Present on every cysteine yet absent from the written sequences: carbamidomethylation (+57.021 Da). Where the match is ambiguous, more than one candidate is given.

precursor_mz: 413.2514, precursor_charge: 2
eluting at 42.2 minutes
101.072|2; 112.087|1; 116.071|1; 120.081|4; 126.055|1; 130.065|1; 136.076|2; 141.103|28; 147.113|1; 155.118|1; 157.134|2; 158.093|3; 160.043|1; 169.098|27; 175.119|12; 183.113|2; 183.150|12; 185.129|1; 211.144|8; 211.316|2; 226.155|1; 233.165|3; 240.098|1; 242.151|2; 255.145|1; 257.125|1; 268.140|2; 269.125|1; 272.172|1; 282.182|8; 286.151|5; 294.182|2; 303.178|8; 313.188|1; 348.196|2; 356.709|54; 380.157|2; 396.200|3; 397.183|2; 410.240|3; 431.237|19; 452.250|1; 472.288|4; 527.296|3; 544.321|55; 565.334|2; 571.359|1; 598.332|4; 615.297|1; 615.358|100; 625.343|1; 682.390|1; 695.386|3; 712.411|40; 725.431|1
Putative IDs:
1) LPALQQR [99%]
PTMs: none
Chemical formula: C36H64N12O10
Explained intensity: 89%
Backbone bonds with an ion: 6 of 6
Protein match: Histone deacetylase 4 (HDAC4, P56524)
Residues: 378-384
Organism: Homo sapiens
Peak identities:
175.119  y1
303.178  y2
431.237  y3
544.321  y4
615.358  y5
712.411  y6
356.709  y6 2+
211.144  b2
282.182  b3
158.093  y1-NH3
286.151  y2-NH3
527.296  y4-NH3
598.332  y5-NH3
695.386  y6-NH3
348.196  y6-NH3 2+
183.150  a2
141.103  int(PA-CO)
157.134  int(AL-CO)
169.098  int(PA)
185.129  int(AL)
242.151  int(LQ)
257.125  int(QQ)
313.188  int(ALQ)
410.240  int(PALQ)
101.072  immonium Q
112.087  immonium R-NH3

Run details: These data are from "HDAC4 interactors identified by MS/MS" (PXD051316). In terms of species, the sample is from Homo sapiens. Lysates of SK-LMS-1 cells expressing HDAC4-GFP pulled down with GFP-Trap magnetic agarose, eluted in Laemmli buffer, SDS-PAGE, in-gel trypsin digestion, nano UHPLC-MS/MS Top20 DDA, MaxQuant search. Experimental condition: strain: SK-LMS-1; material: cell lysate; genotype: HDAC4-GFP expression; treatment: HDAC4-GFP pull-down (GFP-Trap beads); extract: immunoprecipitate, in-gel trypsin digest; method: nano LC-MS/MS, Top20 data-dependent acquisition. The protein sample was treated with trypsin for digestion. Fragmentation by HCD.